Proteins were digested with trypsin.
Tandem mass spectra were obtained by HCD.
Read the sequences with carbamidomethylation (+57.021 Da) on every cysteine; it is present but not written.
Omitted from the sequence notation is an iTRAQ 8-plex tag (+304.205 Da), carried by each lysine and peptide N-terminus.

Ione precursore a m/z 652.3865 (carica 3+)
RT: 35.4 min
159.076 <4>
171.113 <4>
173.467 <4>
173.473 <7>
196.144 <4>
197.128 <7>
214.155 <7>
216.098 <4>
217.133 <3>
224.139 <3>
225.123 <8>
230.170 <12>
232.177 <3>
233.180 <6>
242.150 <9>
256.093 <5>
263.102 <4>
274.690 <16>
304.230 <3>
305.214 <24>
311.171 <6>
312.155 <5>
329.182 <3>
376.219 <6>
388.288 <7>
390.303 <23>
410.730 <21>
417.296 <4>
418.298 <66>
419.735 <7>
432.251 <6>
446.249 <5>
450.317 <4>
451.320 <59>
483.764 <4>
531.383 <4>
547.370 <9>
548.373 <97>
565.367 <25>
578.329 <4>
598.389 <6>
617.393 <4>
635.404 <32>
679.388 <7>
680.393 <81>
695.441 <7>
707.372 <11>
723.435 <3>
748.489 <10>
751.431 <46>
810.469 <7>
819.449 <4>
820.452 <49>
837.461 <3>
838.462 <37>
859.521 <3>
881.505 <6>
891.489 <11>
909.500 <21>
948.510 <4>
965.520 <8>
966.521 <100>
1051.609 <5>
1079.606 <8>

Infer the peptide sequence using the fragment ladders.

Charge 3+ and m/z 652.3865 put the neutral mass of the precursor at 1954.138 Da.

From a start of water plus a proton (19.018), the y ions read from the C-terminal end:
y1 451.320: +432.302 = K(+304.21)
y2 548.373: +97.053 = P
y3 635.404: +87.031 = S
y4 748.489: +113.085 = L/I
Interval from the last y ion to the full peptide (MH+): 1206.66 = an open gap

We read the b series from the N-terminus, starting from a proton (1.007):
b1 418.298: +417.291 = L/I with the terminal +304.21
b2 565.367: +147.069 = F
b3 680.393: +115.026 = D
b4 751.431: +71.038 = A
b5 838.462: +87.031 = S
b6 909.500: +71.038 = A
b7 966.521: +57.021 = G
b8 1079.606: +113.085 = L/I

b 1079.606 plus y 748.489 differs from the neutral mass plus two protons by 128.06 = Q

IFDASAGIQLSPK is the matched peptide, and its calculated mass is 1954.135 Da. The steps do not tell L from I, so the letters chosen there are not shown by the ladders.

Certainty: 0.99
Fragment assignments: 159.076 AS internal, 171.113 GI internal, 214.155 IQ-CO internal, 216.098 SAG internal, 242.150 IQ internal, 263.102 FD internal, 274.690 y2^2, 305.214 cleaved tag, 311.171 QLS-H2O internal, 329.182 QLS internal, 390.303 a1, 418.298 b1, 451.320 y1, 548.373 y2, 565.367 b2, 617.393 y3-H2O, 635.404 y3, 680.393 b3, 723.435 a4, 748.489 y4, 751.431 b4, 810.469 a5, 820.452 b5-H2O, 838.462 b5, 859.521 y5-NH3, 881.505 a6, 891.489 b6-H2O, 909.500 b6, 948.510 b7-H2O, 966.521 b7, 1051.609 a8, 1079.606 b8